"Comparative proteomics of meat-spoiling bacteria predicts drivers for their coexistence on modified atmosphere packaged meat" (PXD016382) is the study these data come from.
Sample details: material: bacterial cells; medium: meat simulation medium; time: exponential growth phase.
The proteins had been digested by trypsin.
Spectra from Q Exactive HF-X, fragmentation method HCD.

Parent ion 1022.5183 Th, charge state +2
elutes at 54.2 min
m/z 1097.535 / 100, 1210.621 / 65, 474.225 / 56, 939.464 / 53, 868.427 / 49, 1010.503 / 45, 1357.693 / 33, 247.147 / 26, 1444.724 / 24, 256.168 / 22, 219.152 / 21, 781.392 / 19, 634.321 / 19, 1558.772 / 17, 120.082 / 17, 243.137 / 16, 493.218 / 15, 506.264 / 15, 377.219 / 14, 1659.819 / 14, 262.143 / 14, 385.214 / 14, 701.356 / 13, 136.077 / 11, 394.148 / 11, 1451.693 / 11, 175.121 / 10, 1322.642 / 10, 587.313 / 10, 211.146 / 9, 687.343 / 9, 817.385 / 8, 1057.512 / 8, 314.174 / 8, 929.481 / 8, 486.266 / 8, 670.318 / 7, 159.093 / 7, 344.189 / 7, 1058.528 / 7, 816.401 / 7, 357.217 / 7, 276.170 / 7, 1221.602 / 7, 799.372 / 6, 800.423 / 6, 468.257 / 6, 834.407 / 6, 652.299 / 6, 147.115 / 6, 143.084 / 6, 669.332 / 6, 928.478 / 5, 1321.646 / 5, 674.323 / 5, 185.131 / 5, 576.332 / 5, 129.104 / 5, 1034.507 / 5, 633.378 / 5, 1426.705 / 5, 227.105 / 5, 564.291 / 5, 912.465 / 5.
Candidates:
1. AALETNSFLSAASFQETTR, 99%
Elemental formula: C88H138N24O32
Error: +15.2 ppm
Bonds covered: 17 of 18
Order not fixed by the main ion series: none
Assignments: 175.121 = y1, 276.170 = y2, 377.219 = y3, 506.264 = y4, 634.321 = y5, 781.392 = y6, 868.427 = y7, 939.464 = y8, 1010.503 = y9, 1097.535 = y10, 1210.621 = y11, 1357.693 = y12, 1444.724 = y13, 1558.772 = y14, 1659.819 = y15, 143.084 = b2, 256.168 = b3, 385.214 = b4, 486.266 = b5, 687.343 = b7, 834.407 = b8, 1426.705 = y13-H2O, 669.332 = b7-H2O, 670.318 = b7-NH3, 816.401 = b8-H2O, 817.385 = b8-NH3, 929.481 = b9-H2O, 357.217 = a4, 185.131 = int AL, 243.137 = int LE, 314.174 = int ALE, 344.189 = int LET, 120.082 = immonium F
Likely co-fragmented peptide: VFMDVETYEQVNLPDDK (2+), giving 147.115 = y1, 247.147 = b2, 262.143 = y2, 474.225 = y4, 493.218 = b4, 587.313 = y5, 701.356 = y6, 800.423 = y7, 1321.646 = y11